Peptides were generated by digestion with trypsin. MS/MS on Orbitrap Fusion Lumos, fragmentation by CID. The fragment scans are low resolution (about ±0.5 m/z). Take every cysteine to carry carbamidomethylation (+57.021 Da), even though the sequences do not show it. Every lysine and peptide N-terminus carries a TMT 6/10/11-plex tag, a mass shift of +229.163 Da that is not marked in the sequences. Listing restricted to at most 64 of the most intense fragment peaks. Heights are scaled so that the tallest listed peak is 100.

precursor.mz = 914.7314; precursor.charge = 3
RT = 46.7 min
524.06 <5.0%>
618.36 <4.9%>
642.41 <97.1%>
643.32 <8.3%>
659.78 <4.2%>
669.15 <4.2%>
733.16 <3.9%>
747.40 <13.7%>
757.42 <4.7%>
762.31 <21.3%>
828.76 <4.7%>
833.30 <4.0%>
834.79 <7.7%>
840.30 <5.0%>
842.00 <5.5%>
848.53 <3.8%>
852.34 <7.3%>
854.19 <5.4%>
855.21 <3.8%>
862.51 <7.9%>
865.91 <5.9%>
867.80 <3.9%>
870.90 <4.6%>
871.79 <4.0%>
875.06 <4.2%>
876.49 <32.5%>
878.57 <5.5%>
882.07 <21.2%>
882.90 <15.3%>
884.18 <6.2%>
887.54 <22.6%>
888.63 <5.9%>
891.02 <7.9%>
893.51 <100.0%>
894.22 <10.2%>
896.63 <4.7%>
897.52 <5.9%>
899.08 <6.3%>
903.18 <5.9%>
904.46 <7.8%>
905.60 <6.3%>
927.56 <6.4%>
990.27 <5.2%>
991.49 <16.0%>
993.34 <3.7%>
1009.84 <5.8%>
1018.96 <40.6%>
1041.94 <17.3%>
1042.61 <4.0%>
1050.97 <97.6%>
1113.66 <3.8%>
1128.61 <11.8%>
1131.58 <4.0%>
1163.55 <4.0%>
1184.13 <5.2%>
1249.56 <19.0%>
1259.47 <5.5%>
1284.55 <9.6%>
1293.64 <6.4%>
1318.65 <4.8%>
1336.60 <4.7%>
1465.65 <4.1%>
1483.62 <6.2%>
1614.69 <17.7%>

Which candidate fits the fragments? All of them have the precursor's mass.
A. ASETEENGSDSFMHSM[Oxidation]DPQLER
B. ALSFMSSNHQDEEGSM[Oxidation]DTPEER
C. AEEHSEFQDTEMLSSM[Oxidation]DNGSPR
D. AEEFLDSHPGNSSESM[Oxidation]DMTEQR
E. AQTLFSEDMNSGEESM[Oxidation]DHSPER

ASETEENGSDSFMHSM[Oxidation]DPQLER, listed as A.

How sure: 99%
Peak assignments: 642.41 = y5; 757.42 = y6 +D; 904.46 = y7 +M[Oxidation]; 991.49 = y8 +S; 1128.61 = y9 +H; 1113.66 = y19^2; 618.36 = b4; 1249.56 = b10; 1336.60 = b11 +S; 1483.62 = b12 +F; 1614.69 = b13 +M; 993.34 = b16^2 +HSM[Oxidation]; 1050.97 = b17^2 +D; 1163.55 = b19^2 +PQ; 1284.55 = b21^2 +LE; 1465.65 = b12-18; 1041.94 = b17-18^2; 747.40 = b5 or y12^2; 876.49 = b6 or b14^2; 643.32 = y5 iso1